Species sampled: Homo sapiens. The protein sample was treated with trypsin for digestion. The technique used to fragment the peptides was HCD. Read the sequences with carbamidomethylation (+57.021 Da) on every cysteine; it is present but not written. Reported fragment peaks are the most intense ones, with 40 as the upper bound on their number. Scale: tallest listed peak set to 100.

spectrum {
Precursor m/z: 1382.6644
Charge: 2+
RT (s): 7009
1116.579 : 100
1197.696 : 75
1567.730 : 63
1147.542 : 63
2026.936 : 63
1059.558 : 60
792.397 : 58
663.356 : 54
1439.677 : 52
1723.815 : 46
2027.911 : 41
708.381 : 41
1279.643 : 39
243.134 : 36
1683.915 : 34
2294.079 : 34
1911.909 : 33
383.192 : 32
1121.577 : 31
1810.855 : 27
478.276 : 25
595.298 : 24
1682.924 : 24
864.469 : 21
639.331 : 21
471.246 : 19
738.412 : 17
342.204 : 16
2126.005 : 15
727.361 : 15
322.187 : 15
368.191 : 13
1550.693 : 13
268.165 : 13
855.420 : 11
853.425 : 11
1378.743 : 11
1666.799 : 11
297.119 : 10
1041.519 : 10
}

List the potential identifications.
LQ[Deamidated]VEPAVDTSGVQCYGPGIEGQGVFR (99%)

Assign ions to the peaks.
* 243.134 = b2
* 268.165 = internal PAV
* 322.187 = y2
* 342.204 = b3
* 383.192 = internal PAVD
* 471.246 = b4
* 478.276 = y4
* 639.331 = b6
* 663.356 = y6
* 738.412 = b7
* 792.397 = y7
* 853.425 = b8
* 1041.519 = b10
* 1059.558 = y10
* 1116.579 = y11
* 1147.542 = y22++
* 1279.643 = y12
* 1439.677 = y13
* 1550.693 = y14-NH3
* 1567.730 = y14
* 1666.799 = y15
* 1723.815 = y16
* 1810.855 = y17
* 1911.909 = y18
* 2026.936 = y19
* 2126.005 = y20
* 2294.079 = y22

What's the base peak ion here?
That peak, m/z 1116.579, is y11: the last 11 residues (GPGIEGQGVFR), charge 1+.

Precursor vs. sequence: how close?
That is an error of -1.1 ppm, since the calculated m/z is 1382.6660.